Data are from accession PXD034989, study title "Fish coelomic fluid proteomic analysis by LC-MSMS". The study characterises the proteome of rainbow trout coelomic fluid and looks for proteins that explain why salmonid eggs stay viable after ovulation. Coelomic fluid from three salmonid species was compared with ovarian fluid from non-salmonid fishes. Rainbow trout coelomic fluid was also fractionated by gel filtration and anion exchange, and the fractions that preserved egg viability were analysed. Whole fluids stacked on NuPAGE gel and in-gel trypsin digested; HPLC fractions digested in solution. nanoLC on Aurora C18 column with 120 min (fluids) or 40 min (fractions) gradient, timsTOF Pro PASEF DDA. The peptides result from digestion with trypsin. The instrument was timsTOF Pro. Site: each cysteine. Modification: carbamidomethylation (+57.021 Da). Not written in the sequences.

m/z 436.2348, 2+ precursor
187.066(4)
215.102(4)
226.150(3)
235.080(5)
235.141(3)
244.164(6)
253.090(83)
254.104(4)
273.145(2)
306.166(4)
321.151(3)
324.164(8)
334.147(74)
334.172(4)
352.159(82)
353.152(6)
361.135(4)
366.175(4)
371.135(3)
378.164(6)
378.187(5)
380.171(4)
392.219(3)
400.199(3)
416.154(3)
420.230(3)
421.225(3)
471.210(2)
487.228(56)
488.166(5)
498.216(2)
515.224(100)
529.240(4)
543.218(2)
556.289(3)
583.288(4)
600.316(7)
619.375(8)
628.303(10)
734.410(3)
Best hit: HDVYIPK
How sure: 0.95
Runners-up: none
Elemental formula: C41H62N10O11 | Cleavages seen: 5 of 6 | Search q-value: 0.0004
Identified fragments: 215.10 [internal DV] | 235.08 [b2-H2O+] | 244.16 [y2+] | 253.09 [b2+] | 324.16 [a3+] | 334.15 [b3-H2O+] | 352.16 [b3+] | 378.16 [internal DVY] | 487.23 [a4+] | 515.22 [b4+] | 619.38 [y5+] | 628.30 [b5+] | 734.41 [y6+]